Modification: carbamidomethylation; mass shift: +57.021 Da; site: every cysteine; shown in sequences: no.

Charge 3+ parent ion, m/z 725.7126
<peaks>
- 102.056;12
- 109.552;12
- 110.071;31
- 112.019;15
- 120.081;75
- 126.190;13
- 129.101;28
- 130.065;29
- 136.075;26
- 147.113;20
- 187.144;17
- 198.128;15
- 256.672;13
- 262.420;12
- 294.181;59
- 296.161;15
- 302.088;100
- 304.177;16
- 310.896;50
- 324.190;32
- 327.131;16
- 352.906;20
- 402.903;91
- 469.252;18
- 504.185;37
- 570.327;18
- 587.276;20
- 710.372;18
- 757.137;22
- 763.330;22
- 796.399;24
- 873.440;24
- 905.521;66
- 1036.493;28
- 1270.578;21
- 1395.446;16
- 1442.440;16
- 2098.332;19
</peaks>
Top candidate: (-17.03)-QLVLFHALPHYYSLSEFK [0.99]
Calculated mass: 2174.1201 Da
Cleavages seen: 9 of 17
Observed mass: 2174.116 Da
Identified fragments: 147.113 y1, 294.181 y2, 710.372 y6, 873.440 y7, 1036.493 y8, 587.276 y9++, 796.399 y13++, 324.190 b3, 905.521 b8, 570.327 b10++, 129.101 y1-H2O, 327.131 YY internal, 469.252 LFHA internal, 102.056 immonium E, 110.071 immonium H, 120.081 immonium F, 136.075 immonium Y

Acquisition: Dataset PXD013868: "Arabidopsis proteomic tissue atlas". Species sampled: Arabidopsis thaliana. Recorded for this sample: strain: Columbia-0; genotype: wild type. Proteins were digested with trypsin. The mass spectrometer used was Q Exactive HF, with HCD as the fragmentation method.